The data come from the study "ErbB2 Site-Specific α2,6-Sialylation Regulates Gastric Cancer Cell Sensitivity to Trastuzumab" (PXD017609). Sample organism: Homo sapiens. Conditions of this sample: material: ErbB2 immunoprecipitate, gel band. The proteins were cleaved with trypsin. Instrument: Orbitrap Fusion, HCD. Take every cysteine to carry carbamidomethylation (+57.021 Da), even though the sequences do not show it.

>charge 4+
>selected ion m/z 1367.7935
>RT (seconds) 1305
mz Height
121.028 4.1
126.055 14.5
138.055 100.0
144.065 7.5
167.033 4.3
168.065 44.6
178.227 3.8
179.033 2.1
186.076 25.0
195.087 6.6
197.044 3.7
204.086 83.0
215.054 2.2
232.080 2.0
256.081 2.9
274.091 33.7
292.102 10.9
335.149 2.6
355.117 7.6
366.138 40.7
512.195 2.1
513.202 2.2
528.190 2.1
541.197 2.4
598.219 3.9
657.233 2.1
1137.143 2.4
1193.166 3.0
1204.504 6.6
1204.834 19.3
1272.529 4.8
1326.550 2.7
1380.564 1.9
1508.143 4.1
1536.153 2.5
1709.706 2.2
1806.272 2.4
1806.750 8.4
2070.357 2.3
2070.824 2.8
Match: unknown
Precursor neutral mass: 5467.145 Da